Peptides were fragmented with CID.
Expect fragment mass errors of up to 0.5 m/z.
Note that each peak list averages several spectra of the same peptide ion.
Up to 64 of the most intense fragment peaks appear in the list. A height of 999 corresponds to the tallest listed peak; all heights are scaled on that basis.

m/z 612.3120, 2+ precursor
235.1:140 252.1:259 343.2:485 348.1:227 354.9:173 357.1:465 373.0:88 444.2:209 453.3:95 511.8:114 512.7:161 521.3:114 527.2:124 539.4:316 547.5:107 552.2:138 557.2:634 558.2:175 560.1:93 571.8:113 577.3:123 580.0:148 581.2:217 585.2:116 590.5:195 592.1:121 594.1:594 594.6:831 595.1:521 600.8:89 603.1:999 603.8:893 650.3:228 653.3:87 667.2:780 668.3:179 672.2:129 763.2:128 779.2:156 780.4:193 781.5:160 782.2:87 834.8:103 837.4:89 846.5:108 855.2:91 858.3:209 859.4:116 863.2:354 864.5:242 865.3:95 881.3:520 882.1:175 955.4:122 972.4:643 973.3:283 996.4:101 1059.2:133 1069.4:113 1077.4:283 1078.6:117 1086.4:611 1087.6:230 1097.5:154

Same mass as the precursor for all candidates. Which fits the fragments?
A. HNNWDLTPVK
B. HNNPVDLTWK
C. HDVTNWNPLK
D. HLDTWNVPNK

A, that is, HNNWDLTPVK. Count of matched b and y ions: 14 for A, 7 for B, 5 for C and 7 for D.

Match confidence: very high
What each peak is: b2 252.1, y3 343.2, b3-H2O 348.1, y4 444.2, b9++ 539.4, b4 552.2, y5 557.2, y5 isotope 558.2, prec-H2O++ 603.1, b5 667.2, b5 isotope 668.3, y6 672.2, b6-NH3 763.2, b6 780.4, y7 858.3, y7 isotope 859.4, b7 881.3, y8-NH3 955.4, y8 972.4, y8 isotope 973.3, y9-NH3 1069.4, b9 1077.4, b9 isotope 1078.6, y9 1086.4, y9 isotope 1087.6